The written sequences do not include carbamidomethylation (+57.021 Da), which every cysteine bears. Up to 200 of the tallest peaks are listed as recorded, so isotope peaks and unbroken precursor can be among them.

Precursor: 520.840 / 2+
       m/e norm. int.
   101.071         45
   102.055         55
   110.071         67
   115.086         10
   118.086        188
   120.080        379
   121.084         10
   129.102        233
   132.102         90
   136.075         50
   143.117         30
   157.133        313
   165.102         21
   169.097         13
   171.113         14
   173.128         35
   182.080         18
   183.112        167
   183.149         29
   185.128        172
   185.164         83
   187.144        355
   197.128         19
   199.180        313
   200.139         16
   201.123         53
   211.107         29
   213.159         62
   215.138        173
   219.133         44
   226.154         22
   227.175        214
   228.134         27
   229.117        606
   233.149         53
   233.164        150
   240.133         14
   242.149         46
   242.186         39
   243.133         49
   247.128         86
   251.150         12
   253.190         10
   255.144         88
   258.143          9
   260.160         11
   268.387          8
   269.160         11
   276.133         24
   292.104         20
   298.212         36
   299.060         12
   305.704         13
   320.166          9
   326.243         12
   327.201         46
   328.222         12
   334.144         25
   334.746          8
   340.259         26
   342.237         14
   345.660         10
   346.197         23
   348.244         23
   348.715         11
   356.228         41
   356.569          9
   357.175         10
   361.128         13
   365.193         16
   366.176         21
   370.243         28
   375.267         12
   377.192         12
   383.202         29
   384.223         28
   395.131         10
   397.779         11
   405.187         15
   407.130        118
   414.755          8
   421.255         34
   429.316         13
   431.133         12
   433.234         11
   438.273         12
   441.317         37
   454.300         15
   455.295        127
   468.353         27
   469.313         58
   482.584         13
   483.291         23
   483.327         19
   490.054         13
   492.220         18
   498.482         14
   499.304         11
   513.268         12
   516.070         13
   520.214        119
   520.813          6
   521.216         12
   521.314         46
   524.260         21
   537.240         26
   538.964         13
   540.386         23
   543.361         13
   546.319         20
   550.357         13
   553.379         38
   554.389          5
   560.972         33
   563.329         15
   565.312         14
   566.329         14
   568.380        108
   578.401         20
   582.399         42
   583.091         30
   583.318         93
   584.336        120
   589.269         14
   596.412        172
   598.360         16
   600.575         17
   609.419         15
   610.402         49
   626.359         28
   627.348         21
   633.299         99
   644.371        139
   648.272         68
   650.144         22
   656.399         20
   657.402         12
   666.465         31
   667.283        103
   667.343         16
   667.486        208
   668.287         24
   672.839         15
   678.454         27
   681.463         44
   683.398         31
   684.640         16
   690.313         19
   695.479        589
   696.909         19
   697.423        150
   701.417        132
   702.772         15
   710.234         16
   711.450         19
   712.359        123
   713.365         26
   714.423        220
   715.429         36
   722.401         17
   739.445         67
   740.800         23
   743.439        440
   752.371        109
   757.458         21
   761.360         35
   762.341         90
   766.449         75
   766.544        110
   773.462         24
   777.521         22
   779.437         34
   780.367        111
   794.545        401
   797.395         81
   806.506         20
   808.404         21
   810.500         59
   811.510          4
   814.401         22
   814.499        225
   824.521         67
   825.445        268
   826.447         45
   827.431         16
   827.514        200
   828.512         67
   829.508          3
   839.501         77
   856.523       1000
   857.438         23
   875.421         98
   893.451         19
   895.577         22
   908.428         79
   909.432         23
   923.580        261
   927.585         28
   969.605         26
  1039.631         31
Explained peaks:
* 118.086 = y1 +V
* 247.128 = y2 +E
* 346.197 = y3 +V
* 701.417 = y6 +KQV
* 814.499 = y7 +I
* 927.585 = y8 +L
* 227.175 = b2 +LL
* 340.259 = b3 +I
* 468.353 = b4 +K
* 596.412 = b5 +Q
* 695.479 = b6 +V
* 348.244 = b6++
* 794.545 = b7 +V
* 397.779 = b7++
* 229.117 = y2-H2O
* 455.295 = y8-H2O++
* 578.401 = b5-H2O
* 678.454 = b6-NH3
* 777.521 = b7-NH3
* 199.180 = a2
* 667.486 = a6
* 327.201 = QVV internal
* 356.228 = KQV internal
* 370.243 = IKQ internal
* 469.313 = IKQV internal
* 483.327 = LIKQ internal
* 101.071 = Imm-Q
* 102.055 = Imm-E
Putative peptide: LLIKQVVEV [near certain]
Theoretical neutral mass: 1039.6641 Da | Matched intensity: 28% | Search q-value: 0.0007 | Order not fixed by the main ion series: none

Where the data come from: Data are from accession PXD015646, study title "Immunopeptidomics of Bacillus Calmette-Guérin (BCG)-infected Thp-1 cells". Recorded for this sample: organism: Homo sapiens infected with Mycobacterium bovis BCG; strain: THP-1; material: macrophage-like cells (PMA-differentiated); treatment: infection with BCG-GFP; extract: HLA class I-bound peptides (W6/32 immunoprecipitation); fraction: pooled even HPLC fractions. Was there a digestion step? No, the peptides were measured without protease treatment. The peptides were measured on Orbitrap Fusion Lumos.